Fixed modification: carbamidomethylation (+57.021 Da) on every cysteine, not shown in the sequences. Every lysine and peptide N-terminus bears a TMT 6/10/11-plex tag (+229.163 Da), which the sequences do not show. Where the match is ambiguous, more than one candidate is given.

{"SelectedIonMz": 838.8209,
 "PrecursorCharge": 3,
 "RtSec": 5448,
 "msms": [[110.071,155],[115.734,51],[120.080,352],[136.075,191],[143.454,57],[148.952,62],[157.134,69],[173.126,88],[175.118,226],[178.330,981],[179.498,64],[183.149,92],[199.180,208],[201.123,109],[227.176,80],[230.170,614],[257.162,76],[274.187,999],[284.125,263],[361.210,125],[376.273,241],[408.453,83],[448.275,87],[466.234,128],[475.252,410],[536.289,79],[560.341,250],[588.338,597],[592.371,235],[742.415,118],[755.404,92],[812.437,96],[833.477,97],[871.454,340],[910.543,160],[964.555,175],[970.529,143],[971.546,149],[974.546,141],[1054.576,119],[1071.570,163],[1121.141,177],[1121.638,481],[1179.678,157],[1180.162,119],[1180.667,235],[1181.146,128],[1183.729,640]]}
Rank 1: MNLPGEVTFLPLNKLDVR, almost certain
Calculated mass: 2513.4445 Da
Precursor mass error: -1.5 ppm
Matched intensity: 55%
Protein: Structural maintenance of chromosomes protein 3 (SMC3, Q9UQE7)
Location: 579-596
Organism: Homo sapiens
Neutral mass: 2513.441 Da
Order taken from the database: P4-G5, F9-L10, P11-D16
Matched peaks: [(120.080, "Imm-F"), (175.118, "y1"), (201.123, "int(VT)"), (230.170, "intact tag"), (257.162, "y2-17"), (274.187, "y2"), (284.125, "int(PGE)"), (361.210, "b1"), (475.252, "b2"), (560.341, "a3"), (588.338, "b3"), (592.371, "y8^2+"), (742.415, "b5"), (871.454, "b6"), (970.529, "b7"), (1071.570, "b8"), (1121.141, "b16^2+"), (1183.729, "y8")]

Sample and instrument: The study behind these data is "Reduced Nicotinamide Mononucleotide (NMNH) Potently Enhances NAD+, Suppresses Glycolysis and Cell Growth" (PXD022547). Material from Homo sapiens was analysed. Sample details: material: cultured cells. Peptides were produced with trypsin as the protease. Instrument = Orbitrap Fusion Lumos; fragmentation = HCD.